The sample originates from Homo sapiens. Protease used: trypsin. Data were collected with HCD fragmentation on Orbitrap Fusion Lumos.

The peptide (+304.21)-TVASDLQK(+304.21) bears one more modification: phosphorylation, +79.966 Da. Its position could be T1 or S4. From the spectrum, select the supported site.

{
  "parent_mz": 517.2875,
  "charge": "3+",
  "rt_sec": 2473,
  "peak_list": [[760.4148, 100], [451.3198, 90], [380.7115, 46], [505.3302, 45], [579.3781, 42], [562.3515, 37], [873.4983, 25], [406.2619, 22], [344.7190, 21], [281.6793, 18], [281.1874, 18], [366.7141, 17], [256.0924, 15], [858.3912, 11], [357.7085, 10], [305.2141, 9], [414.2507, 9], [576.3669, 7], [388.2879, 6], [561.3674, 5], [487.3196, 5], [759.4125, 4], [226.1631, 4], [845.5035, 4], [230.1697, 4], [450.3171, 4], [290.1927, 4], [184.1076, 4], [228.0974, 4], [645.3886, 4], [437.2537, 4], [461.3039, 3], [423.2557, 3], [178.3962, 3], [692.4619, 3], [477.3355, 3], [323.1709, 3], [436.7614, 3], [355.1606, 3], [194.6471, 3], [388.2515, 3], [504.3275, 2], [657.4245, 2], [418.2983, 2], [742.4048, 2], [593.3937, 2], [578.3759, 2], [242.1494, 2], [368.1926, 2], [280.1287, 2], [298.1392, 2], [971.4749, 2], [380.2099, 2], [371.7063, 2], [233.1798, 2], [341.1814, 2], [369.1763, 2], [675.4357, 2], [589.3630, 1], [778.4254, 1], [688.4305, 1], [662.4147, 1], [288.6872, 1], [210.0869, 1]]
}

Take b(1)+ at 406.2619, b(2)+ at 505.3302 and b(3)+ at 576.3669: this evidence fits S4 and not T1. It is on S4, making the peptide (+304.21)-TVAS(+79.97)DLQK(+304.21).

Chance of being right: 0.99
Peak annotations: 760.4148 b(5)-H3PO4+, 451.3198 y(1)+, 505.3302 b(2)+, 579.3781 y(2)+, 562.3515 y(2)-NH3+, 873.4983 b(6)-H3PO4+, 406.2619 b(1)+, 281.6793 y(2)-NH3++, 858.3912 b(5)+, 305.2141 cleaved tag, 576.3669 b(3)+, 561.3674 y(2)-H2O+, 487.3196 b(2)-H2O+, 226.1631 y(1)++, 290.1927 y(2)++, 645.3886 b(4)-H3PO4+, 692.4619 y(3)+, 477.3355 a(2)+, 242.1494 internal LQ, 971.4749 b(6)+, 675.4357 y(3)-NH3+